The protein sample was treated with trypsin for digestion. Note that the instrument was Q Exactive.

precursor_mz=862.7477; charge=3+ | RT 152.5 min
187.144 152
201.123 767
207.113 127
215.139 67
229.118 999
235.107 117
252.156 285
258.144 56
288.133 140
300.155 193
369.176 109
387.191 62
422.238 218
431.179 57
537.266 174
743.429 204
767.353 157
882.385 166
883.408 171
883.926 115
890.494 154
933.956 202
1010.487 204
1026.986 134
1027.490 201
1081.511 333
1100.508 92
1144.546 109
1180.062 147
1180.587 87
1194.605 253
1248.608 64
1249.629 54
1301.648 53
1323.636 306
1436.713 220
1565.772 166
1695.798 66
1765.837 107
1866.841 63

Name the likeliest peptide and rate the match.
VEASFWTAEEIELAKDTEDFQK - 0.99

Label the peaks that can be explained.
b2 = 229.118, a2 = 201.123, y9 = 1081.511, y11 = 1323.636, y10 = 1194.605, y12 = 1436.713, y3 = 422.238, y8 = 1010.487, y16(2+) = 933.956, y17(2+) isotope = 1027.490, b3 = 300.155, y4 = 537.266, y7 = 882.385, y13 = 1565.772, y6 = 767.353, int(WT) = 288.133, y17(2+) = 1026.986, int(SF-CO) = 207.113, int(SF) = 235.107, b4-H2O = 369.176, y15 = 1765.837, y18(2+) = 1100.508, b4 = 387.191, int(TAEE) = 431.179, y2-NH3 = 258.144